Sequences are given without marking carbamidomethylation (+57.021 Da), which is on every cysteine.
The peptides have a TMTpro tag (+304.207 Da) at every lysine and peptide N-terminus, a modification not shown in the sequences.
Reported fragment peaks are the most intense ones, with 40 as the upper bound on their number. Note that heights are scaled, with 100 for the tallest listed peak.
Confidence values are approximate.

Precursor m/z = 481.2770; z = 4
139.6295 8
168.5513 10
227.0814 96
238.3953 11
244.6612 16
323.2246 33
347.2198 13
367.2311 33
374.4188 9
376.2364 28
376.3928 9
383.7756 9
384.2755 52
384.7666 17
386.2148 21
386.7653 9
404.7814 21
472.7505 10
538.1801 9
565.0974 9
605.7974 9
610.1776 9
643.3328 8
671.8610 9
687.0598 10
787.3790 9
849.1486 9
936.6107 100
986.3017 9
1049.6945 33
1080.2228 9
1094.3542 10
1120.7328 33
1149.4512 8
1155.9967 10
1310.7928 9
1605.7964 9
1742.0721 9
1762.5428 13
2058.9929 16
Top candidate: KAQIACQQPNR
Chance of being right: 0.98
Mods: only the fixed ones | Elemental formula: C69[13C]14H142N22[15N]4O23S | Calculated mass: 1921.0813 Da | Mass error: -1.2 ppm | Cleavages seen: 5 of 10 | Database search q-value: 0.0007
Fragment matches: 386.21 [y3] | 404.78 [b2^2] | 936.61 [b3] | 1049.69 [b4] | 1120.73 [b5]

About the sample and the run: The peptides come from proteins digested with trypsin. The instrument in this experiment was Orbitrap Exploris 480. The software merged each recognised isotope cluster into one peak at charge 1.